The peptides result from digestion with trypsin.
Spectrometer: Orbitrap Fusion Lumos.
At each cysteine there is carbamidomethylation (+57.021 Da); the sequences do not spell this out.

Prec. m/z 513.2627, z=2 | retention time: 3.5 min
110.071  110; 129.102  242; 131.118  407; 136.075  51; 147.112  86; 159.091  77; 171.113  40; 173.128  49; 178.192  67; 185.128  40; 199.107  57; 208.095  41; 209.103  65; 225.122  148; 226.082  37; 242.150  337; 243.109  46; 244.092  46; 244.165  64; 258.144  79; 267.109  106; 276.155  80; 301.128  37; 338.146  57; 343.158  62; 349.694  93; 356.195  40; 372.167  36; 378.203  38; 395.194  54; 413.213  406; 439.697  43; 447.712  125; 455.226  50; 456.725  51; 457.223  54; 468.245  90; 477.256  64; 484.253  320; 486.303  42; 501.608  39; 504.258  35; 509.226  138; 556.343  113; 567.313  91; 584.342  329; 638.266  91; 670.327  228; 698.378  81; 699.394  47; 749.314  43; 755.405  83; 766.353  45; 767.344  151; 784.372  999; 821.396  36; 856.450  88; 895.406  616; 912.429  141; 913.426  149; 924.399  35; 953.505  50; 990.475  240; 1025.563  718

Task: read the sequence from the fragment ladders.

The precursor ion (m/z 513.2627, charge 2+) has a neutral mass of 1024.511 Da.

y series, reading in from the C-terminus, initial value water plus a proton (19.018):
y1 147.112: +128.094 = K
y2 276.155: +129.043 = E
y3 413.213: +137.058 = H
y4 484.253: +71.040 = A
y5 670.327: +186.074 = W
y6 784.372: +114.045 = N
y7 912.429: +128.057 = Q
From the last y ion up to MH+: 113.09 = L/I

b series read N-terminus first; origin at a proton (1.007):
b2 242.150: +241.143 = maybe L/I + Q; order not shown
b3 356.195: +114.045 = N

Peptide: LQNWAHEK | calculated mass: 1024.509 Da. These steps cannot tell L from I.

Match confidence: 99%
Peak labels:
m/z 110.071: Imm-H
m/z 129.102: y(1)-H2O
m/z 147.112: y(1)
m/z 159.091: Imm-W
m/z 209.103: internal AH
m/z 225.122: b(2)-NH3
m/z 242.150: b(2)
m/z 243.109: internal QN
m/z 258.144: y(2)-H2O
m/z 267.109: internal HE
m/z 276.155: y(2)
m/z 301.128: internal NW
m/z 338.146: internal AHE
m/z 356.195: b(3)
m/z 372.167: internal NWA
m/z 413.213: y(3)
m/z 447.712: y(7)-H2O^2
m/z 456.725: y(7)^2
m/z 457.223: y(7)^2 isotope
m/z 484.253: y(4)
m/z 504.258: precursor-H2O^2
m/z 509.226: internal NWAH
m/z 670.327: y(5)
m/z 766.353: y(6)-H2O
m/z 767.344: y(6)-NH3
m/z 784.372: y(6)
m/z 895.406: y(7)-NH3
m/z 912.429: y(7)
m/z 913.426: y(7) isotope